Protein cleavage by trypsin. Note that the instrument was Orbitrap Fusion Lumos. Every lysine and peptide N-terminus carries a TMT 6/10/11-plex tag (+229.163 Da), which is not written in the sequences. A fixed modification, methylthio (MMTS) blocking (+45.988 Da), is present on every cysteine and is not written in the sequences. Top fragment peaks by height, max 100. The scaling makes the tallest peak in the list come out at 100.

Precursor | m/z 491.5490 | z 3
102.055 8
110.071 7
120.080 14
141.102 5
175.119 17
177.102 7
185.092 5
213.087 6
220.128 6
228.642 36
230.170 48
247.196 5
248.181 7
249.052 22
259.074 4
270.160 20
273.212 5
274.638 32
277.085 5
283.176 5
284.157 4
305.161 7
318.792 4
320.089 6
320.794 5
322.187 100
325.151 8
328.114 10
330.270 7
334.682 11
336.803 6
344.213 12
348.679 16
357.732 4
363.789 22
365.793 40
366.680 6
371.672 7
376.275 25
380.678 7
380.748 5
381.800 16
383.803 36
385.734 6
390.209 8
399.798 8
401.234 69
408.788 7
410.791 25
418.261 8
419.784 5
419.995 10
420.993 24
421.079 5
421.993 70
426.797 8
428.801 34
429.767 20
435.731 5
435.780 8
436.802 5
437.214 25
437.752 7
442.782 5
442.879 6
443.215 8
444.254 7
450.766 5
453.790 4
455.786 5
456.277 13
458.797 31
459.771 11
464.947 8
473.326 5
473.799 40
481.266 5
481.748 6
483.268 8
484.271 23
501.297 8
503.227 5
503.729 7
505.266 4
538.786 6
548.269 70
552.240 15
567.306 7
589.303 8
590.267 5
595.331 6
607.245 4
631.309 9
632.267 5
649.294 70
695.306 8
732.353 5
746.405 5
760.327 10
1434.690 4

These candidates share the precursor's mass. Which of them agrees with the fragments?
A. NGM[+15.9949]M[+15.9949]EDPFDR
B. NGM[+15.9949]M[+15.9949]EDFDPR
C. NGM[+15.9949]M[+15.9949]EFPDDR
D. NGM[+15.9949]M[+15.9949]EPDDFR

Choice D (NGM[+15.9949]M[+15.9949]EPDDFR). Count the b and y ions that match: 8 for A, 7 for B, 7 for C and 10 for D.

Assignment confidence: 0.99
Fragment assignments: 322.187 = y2 | 548.269 = b3 | 649.294 = y5 | 401.234 = b2 | 230.170 = whole tag | 437.214 = y3 | 484.271 = b3-64 | 175.119 = y1 | 552.240 = y4 | 120.080 = imm. F | 344.213 = b1 | 760.327 = y6-18 | 328.114 = internal PDD | 631.309 = b4-64 | 695.306 = b4 | 102.055 = imm. E | 325.151 = y5^2+ | 305.161 = y2-17 | 632.267 = y5-17